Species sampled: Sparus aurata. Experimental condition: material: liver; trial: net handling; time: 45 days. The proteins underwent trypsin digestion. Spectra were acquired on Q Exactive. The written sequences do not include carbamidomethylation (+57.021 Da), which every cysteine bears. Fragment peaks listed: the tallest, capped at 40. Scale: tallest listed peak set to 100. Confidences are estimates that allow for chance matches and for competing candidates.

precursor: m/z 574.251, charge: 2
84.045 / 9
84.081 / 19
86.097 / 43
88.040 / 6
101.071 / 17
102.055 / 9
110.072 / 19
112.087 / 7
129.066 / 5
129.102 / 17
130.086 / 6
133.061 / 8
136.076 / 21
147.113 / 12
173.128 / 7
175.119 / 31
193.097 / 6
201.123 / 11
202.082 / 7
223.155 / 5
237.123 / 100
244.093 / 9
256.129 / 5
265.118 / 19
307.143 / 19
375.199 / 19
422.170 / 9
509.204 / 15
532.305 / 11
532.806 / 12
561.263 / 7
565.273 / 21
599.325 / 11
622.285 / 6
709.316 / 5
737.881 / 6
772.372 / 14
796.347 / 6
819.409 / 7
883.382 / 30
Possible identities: {"TYSSSLSDCK": "99%"}
Share of listed intensity explained: 59%
Cleavages seen: 8 of 9
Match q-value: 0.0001
Order taken from the database: T1-Y2
Annotated peaks: 237.123 -> a2, 86.097 -> immonium L/I, 883.382 -> y8, 136.076 -> immonium Y, 307.143 -> y2, 265.118 -> b2, 84.081 -> immonium K-NH3, 129.102 -> y1-H2O, 509.204 -> y4, 147.113 -> y1, 201.123 -> internal SL, 422.170 -> y3, 173.128 -> internal SL-CO, 88.040 -> immonium D, 130.086 -> y1-NH3, 622.285 -> y5, 796.347 -> y7, 709.316 -> y6